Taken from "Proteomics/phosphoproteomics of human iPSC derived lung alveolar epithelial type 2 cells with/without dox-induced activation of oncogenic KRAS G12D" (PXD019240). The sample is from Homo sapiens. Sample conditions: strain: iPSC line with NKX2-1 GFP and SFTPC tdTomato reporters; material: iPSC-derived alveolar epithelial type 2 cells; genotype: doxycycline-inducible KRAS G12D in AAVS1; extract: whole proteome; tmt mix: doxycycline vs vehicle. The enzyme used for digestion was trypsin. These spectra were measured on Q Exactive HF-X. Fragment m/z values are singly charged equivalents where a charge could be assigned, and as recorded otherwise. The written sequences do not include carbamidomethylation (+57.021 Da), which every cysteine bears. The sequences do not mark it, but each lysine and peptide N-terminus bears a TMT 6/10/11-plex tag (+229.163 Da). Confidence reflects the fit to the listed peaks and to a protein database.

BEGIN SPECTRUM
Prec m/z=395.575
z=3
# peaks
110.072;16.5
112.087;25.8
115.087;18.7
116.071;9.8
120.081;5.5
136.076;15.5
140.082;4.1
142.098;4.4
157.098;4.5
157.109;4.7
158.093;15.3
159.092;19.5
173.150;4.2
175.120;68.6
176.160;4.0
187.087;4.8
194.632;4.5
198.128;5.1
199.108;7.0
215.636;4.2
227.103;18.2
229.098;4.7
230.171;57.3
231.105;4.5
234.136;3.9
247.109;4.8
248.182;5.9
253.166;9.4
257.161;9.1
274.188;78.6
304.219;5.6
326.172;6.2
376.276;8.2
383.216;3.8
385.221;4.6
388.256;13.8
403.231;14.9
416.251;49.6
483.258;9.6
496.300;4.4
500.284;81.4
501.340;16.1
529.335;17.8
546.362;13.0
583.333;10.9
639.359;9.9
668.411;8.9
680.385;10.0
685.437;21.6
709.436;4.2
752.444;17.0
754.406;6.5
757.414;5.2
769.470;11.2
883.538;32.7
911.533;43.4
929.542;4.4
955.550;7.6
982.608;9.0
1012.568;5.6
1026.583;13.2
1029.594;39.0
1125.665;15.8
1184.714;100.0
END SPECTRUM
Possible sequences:
* WLRPEVR (secure, 99%)
PTMs: only the fixed ones
Chemical formula: C52[13C]4H90N15[15N]O12
Calculated mass: 1183.7029 Da
Matched intensity: 71%
Bond coverage: 6 of 6
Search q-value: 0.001
Observed mass: 1183.703 Da
Peak assignments: 175.120 y1 | 274.188 y2 | 403.231 y3 | 500.284 y4 | 769.470 y6 | 416.251 b1 | 529.335 b2 | 685.437 b3 | 911.533 b5 | 157.109 y1-H2O | 158.093 y1-NH3 | 257.161 y2-NH3 | 385.221 y3-H2O | 483.258 y4-NH3 | 639.359 y5-NH3 | 752.444 y6-NH3 | 668.411 b3-NH3 | 388.256 a1 | 501.340 a2 | 883.538 a5 | 1184.714 parent | 199.108 internal-PE-CO | 227.103 internal-PE | 326.172 internal-PEV | 112.087 immonium R-NH3 | 159.092 immonium W | 230.171 intact tag